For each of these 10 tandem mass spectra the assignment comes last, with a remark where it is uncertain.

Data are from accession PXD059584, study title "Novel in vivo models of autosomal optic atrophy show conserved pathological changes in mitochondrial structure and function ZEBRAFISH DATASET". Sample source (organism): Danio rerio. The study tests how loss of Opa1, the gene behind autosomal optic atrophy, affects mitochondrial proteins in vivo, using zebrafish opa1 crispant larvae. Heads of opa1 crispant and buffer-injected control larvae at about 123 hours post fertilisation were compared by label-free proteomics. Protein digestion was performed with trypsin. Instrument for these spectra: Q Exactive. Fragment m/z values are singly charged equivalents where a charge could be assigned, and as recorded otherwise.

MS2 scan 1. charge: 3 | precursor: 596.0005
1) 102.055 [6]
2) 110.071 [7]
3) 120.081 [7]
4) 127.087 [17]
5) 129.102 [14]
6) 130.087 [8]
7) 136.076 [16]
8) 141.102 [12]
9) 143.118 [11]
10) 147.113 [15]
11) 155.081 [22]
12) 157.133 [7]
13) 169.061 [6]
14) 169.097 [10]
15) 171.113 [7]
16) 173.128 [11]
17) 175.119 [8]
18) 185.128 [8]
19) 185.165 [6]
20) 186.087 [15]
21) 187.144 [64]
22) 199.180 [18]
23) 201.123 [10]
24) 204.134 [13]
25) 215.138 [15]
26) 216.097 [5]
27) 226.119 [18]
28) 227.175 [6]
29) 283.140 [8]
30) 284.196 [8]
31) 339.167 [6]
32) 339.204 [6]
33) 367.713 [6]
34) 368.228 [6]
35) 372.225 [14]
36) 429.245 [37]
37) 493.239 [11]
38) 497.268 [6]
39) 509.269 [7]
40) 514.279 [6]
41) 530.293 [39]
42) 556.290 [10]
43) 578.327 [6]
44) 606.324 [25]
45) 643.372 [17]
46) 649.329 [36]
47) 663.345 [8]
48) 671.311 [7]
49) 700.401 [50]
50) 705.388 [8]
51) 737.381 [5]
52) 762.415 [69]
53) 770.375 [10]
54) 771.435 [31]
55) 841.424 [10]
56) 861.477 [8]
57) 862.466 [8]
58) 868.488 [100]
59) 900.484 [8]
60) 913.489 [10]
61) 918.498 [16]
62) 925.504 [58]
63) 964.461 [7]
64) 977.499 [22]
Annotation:
int. GP-CO	127.087
a2	129.102
y1-NH3	130.087
int. PA-CO	141.102
int. GI-CO	143.118
y1	147.113
int. GP	155.081
int. PA	169.097
int. GI	171.113
int. LT-CO	187.144
y2	204.134
int. LT	215.138
int. GPA	226.119
int. GPAG	283.140
int. P[+15.9949]GPA	339.167
int. PAGI	339.204
y4	372.225
y5	429.245
int. PP[+15.9949]GPAG	493.239
int. PAGLTG	497.268
int. P[+15.9949]GPAGI	509.269
y6	530.293
y7	643.372
b8	649.329
y8	700.401
b9	762.415
y9	771.435
b10	861.477
y10	868.488
b11-H2O	900.484
b11	918.498
y11	925.504
Leading candidate: VGPP[+15.9949]GPAGIVGPAGLTGPAGK, probability 65%

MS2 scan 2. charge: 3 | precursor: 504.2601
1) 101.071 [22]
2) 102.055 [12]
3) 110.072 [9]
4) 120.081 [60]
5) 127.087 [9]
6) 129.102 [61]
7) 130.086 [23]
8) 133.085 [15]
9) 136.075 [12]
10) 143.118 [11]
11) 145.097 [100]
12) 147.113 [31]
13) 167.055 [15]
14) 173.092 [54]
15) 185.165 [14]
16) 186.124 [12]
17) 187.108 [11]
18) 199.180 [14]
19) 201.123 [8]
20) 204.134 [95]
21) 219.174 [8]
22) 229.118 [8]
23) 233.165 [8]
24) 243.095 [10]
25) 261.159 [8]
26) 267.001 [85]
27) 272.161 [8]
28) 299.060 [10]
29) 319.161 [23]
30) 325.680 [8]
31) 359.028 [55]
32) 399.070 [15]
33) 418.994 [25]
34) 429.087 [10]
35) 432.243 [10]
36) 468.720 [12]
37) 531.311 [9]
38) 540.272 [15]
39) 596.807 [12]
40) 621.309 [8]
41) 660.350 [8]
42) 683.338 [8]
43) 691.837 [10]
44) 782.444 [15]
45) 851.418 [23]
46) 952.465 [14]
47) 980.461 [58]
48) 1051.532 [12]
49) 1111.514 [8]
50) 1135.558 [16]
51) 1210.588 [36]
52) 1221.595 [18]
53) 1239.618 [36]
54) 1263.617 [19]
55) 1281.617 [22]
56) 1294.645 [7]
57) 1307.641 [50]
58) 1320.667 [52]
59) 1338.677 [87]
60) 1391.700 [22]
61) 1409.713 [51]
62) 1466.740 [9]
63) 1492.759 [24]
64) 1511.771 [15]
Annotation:
E immonium	102.055
y1-H2O	129.102
y1-NH3	130.086
a2	145.097
y1	147.113
b2	173.092
y2-H2O	186.124
y2-NH3	187.108
int. TV	201.123
y2	204.134
int. EV	229.118
b3	272.161
y3	319.161
y4	432.243
y5	531.311
y6	660.350
b8	851.418
a9	952.465
b9	980.461
y11-H2O	1221.595
y11	1239.618
b12	1307.641
y12-H2O	1320.667
y12	1338.677
y13-H2O	1391.700
y13	1409.713
Leading candidate: TAVITVVEEVIDGK, carrying a calcium ion in place of two protons (+37.947 Da) at an undetermined site, probability 90%

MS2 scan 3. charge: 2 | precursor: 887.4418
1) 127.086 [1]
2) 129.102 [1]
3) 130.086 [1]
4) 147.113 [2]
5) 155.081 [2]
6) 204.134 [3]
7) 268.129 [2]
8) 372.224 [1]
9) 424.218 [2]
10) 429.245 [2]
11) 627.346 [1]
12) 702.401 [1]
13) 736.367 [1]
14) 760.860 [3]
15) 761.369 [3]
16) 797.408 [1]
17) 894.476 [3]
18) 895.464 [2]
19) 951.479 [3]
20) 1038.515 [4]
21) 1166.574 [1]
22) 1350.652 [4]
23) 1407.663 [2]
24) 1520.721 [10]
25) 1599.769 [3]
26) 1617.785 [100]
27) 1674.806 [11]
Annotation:
int. GP-CO	127.086
a2	129.102
y1-NH3	130.086
y1	147.113
int. GP	155.081
y2	204.134
int. GPP[+15.9949]	268.129
y4	372.224
b5	424.218
y5	429.245
y7	627.346
b9	736.367
y18++	760.860
y9	797.408
y10	894.476
y11	951.479
y12	1038.515
y14	1166.574
y16	1350.652
y17	1407.663
y18	1520.721
y19-H2O	1599.769
y19	1617.785
y20	1674.806
Leading candidate: VGPP[+15.9949]GPSGASGPP[+15.9949]GPTGPAGK, probability 75%

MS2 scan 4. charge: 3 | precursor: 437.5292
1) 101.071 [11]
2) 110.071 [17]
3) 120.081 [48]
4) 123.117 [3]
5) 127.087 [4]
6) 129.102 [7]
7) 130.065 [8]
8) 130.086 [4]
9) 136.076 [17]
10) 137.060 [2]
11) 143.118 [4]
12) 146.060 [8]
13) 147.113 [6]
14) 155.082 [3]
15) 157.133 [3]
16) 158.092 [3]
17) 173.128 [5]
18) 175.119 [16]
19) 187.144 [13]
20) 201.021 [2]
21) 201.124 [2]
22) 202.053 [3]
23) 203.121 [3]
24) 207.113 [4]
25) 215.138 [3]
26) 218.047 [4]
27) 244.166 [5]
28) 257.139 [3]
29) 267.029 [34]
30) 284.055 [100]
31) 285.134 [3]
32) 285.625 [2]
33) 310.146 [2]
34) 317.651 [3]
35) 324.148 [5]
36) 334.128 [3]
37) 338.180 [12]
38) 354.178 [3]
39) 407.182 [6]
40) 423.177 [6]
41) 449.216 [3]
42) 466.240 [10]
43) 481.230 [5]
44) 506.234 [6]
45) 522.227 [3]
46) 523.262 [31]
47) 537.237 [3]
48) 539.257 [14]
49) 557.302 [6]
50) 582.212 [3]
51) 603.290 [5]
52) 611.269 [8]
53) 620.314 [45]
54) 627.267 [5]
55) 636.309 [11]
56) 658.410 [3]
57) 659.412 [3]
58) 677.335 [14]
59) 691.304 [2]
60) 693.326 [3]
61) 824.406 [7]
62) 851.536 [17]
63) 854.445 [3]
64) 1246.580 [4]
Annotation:
Q immonium	101.071
H immonium	110.071
F immonium	120.081
int. GP-CO	127.087
Y immonium	136.076
int. GP	155.082
y1-NH3	158.092
y1	175.119
int. HF-CO	257.139
int. HF	285.134
y2	338.180
b7++	423.177
y3-NH3	449.216
y3	466.240
y8++	481.230
y4-NH3	506.234
y4	523.262
y5-NH3	603.290
y5	620.314
b5-CH4SO	627.267
y6	677.335
y7	824.406
Leading candidate: M[+15.9949]W[+15.9949]HFGPGQYR, probability 65%

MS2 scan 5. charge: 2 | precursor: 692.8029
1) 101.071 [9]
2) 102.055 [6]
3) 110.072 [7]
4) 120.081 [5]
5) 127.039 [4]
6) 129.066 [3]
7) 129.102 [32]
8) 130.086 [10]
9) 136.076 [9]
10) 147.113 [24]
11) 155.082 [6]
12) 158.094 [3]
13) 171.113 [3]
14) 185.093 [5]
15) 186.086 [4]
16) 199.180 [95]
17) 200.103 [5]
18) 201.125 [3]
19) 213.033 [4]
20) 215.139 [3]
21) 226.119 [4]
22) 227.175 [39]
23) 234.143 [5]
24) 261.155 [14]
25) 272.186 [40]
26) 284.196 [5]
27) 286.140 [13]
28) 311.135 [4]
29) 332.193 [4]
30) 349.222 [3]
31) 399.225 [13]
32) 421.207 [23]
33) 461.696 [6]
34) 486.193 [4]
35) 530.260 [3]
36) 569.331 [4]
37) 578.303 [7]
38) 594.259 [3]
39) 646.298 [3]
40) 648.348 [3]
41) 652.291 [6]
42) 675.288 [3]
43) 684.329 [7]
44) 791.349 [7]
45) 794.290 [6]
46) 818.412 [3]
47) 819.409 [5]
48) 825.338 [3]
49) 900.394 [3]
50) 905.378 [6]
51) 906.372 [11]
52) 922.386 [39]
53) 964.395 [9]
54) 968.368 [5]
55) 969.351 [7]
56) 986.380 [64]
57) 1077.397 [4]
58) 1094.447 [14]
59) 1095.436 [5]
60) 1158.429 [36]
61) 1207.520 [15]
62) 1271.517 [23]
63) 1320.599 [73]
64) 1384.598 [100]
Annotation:
y1-H2O	129.102
y1-NH3	130.086
y1	147.113
int. AN-CO	158.094
int. LG	171.113
int. PS	185.093
int. AN	186.086
a2	199.180
b2	227.175
y2	261.155
b3	284.196
int. LGD	286.140
y3	332.193
b4	399.225
y5-CH4SO	530.260
y5	594.259
b8	791.349
y8-CH4SO	825.338
b9	906.372
y9-CH4SO	922.386
y9-H2O	968.368
y9-NH3	969.351
y9	986.380
y11	1158.429
y12-CH4SO	1207.520
y12	1271.517
precursor	1384.598
Leading candidate: ILGDPSADDM[+15.9949]ANK plus a sodium ion in place of a proton (+21.982 Da), site not determined, probability 90%

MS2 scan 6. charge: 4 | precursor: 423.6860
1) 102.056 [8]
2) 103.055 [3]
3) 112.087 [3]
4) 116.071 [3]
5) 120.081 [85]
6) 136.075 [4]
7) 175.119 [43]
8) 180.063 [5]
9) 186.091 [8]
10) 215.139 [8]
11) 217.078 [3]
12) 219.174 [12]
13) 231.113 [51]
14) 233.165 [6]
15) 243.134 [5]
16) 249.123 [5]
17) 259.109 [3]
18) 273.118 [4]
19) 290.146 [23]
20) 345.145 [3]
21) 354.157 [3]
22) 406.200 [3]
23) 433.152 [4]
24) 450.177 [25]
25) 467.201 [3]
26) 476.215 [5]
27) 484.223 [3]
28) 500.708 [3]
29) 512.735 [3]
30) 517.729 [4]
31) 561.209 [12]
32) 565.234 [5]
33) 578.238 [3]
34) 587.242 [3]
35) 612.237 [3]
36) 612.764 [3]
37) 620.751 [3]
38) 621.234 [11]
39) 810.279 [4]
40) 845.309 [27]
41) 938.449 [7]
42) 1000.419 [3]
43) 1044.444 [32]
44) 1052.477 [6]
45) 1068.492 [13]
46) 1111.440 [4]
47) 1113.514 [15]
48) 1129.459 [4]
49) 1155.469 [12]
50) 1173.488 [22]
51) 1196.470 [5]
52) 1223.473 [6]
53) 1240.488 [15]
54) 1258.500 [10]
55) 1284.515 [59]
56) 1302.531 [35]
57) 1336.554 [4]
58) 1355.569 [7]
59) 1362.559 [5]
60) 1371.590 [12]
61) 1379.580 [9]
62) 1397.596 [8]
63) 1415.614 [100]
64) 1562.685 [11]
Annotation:
a1	102.056
R-NH3 immonium	112.087
F immonium	120.081
y1	175.119
int. LT	215.139
y3-NH3++	217.078
int. LE	243.134
a2	249.123
b2-H2O	259.109
y2-NH3	273.118
y2	290.146
y3-NH3	433.152
y3	450.177
y4-NH3	561.209
y4	578.238
y9++	587.242
y9-H2O	1155.469
y9	1173.488
y10-H2O	1284.515
y10	1302.531
y11-H2O	1397.596
y11	1415.614
y12	1562.685
Leading candidate: EFLEELLTTQC[+57.0215]DR and a calcium ion in place of two protons (+37.947 Da), position not fixed by the fragments, probability 90%

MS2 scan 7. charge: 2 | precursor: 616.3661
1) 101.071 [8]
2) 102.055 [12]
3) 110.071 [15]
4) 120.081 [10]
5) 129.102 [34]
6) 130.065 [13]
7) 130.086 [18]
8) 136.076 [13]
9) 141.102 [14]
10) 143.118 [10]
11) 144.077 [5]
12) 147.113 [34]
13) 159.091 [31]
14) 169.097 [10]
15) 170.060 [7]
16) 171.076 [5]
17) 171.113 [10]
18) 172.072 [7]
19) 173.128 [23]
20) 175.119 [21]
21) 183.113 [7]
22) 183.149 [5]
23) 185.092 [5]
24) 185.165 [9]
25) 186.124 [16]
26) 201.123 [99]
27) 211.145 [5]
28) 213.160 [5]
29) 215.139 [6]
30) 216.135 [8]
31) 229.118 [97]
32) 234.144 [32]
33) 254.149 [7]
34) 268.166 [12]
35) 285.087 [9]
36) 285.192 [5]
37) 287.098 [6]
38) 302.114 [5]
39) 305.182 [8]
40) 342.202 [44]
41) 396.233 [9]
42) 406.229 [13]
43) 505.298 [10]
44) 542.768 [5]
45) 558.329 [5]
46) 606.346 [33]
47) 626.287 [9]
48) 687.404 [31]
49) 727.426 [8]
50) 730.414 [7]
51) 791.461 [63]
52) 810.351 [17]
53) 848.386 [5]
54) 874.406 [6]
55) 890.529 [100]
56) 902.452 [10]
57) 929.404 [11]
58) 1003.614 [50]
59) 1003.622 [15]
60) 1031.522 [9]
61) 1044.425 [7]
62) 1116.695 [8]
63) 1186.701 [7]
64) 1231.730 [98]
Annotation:
y1-H2O	129.102
y1-NH3	130.086
y1	147.113
int. IV-CO	185.165
a2	201.123
int. IV	213.160
y2-H2O	216.135
b2	229.118
y2	234.144
int. VK[+57.0215]	285.192
y3	305.182
b3	342.202
y7++	396.233
y4	406.229
y5	505.298
y6	606.346
y7	791.461
y8	890.529
y9	1003.614
y10	1116.695
precursor	1231.730
Leading candidate: DLIVK[+57.0215]TVTASK, probability 75%

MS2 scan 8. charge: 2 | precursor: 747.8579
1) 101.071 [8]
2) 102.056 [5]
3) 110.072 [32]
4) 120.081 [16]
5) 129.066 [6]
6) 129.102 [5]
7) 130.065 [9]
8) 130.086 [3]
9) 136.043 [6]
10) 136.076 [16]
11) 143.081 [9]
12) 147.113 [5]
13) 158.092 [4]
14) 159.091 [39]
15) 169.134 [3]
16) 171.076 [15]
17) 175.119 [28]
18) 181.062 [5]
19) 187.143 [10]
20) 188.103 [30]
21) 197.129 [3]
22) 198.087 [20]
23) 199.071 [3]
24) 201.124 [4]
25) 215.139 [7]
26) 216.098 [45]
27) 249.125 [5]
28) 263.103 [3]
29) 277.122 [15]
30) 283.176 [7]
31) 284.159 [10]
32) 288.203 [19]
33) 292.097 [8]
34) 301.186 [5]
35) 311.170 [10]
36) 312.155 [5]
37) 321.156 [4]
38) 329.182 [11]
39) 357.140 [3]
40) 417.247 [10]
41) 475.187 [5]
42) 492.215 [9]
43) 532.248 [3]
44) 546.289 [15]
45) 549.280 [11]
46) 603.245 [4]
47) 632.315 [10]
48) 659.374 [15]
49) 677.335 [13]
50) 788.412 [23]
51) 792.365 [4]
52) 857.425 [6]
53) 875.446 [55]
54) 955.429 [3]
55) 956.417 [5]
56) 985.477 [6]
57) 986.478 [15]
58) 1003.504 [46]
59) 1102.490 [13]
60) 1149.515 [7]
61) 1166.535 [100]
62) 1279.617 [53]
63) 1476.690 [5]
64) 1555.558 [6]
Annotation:
Q immonium	101.071
E immonium	102.056
y1-NH3	158.092
y1	175.119
int. TL-CO	187.143
a2	188.103
int. TL-H2O	197.129
b2-H2O	198.087
b2-NH3	199.071
int. TL	215.139
b2	216.098
int. LM[+31.9898]-CO	249.125
int. LM[+31.9898]	277.122
y2	288.203
int. M[+31.9898]Q	292.097
a3	301.186
b3-H2O	311.170
b3-NH3	312.155
b3	329.182
y3	417.247
b4-NH3	475.187
b4	492.215
y4	546.289
b5-NH3	603.245
y5	659.374
y6	788.412
y7	875.446
y8-NH3	986.478
y8	1003.504
y9-NH3	1149.515
y9	1166.535
y10	1279.617
Leading candidate: NTLM[+31.9898]QSEIEELR, probability 90%

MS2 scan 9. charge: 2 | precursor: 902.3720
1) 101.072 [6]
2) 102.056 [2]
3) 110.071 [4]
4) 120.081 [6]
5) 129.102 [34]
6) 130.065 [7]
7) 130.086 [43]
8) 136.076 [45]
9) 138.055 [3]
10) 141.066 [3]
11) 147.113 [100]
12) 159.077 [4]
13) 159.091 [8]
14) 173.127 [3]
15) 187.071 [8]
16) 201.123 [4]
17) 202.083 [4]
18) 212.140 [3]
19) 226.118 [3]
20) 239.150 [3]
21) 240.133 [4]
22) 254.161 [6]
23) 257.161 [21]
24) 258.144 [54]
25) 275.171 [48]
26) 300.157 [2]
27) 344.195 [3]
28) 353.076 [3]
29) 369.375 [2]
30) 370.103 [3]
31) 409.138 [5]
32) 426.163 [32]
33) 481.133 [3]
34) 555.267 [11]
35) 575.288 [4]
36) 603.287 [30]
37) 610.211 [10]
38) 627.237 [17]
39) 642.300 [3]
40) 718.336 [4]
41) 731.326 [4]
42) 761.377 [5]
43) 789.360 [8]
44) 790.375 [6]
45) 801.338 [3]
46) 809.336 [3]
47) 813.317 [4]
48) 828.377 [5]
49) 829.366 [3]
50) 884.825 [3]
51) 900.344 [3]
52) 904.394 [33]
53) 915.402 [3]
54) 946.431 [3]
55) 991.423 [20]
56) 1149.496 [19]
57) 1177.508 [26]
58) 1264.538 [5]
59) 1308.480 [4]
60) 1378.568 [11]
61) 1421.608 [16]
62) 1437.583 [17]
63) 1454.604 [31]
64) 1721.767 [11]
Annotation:
Q immonium	101.072
E immonium	102.056
y1-H2O	129.102
y1-NH3	130.086
Y immonium	136.076
y1	147.113
a2	159.077
W immonium	159.091
b2	187.071
int. SN	202.083
int. PR	254.161
y2-H2O	257.161
y2-NH3	258.144
y2	275.171
int. SNC[+47.9847]	353.076
y3-NH3	409.138
y3	426.163
int. SNC[+47.9847]Q	481.133
int. PRWD	555.267
a5	575.288
b5	603.287
y5-NH3	610.211
y5	627.237
int. PRWDS	642.300
b6	789.360
y12++	809.336
y6	813.317
int. PRWDSW	828.377
y7	900.344
b7	904.394
b8	991.423
b9	1177.508
b10	1264.538
b11	1378.568
y11-NH3	1437.583
y11	1454.604
Leading candidate: GEYPRWDSWSNC[+47.9847]QK, probability 90%

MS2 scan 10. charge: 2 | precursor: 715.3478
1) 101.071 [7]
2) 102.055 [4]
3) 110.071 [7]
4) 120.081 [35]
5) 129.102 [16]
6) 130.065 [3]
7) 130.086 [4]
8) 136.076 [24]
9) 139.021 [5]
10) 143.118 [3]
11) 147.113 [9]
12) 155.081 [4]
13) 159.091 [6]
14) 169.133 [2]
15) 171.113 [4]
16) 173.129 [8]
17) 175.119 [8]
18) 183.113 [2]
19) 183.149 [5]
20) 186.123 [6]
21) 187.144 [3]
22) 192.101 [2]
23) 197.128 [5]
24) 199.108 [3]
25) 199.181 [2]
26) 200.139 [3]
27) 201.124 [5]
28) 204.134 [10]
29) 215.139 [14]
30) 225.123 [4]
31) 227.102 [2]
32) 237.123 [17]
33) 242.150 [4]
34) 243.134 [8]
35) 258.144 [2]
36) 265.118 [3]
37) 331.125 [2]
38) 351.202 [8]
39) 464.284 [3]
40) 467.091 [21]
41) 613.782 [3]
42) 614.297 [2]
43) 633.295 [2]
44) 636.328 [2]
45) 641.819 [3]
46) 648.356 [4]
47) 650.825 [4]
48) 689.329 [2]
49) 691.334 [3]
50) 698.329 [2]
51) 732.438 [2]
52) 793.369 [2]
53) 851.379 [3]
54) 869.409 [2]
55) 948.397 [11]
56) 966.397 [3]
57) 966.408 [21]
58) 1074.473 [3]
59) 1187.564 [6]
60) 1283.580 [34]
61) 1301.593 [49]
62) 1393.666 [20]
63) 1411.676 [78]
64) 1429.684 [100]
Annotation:
a1	102.055
F immonium	120.081
y1-H2O	129.102
y1-NH3	130.086
y1	147.113
y2-H2O	186.123
y2	204.134
a2	215.139
b2-H2O	225.123
b2	243.134
y3	351.202
y4	464.284
y6	636.328
y12-H2O++	641.819
y12++	650.825
b8	851.379
b9-H2O	948.397
b9	966.408
y10	1074.473
y11	1187.564
b12	1283.580
precursor	1429.684
Leading candidate: ELLSAELGDIFGK plus a calcium ion in place of two protons (+37.947 Da), site not determined, probability 90%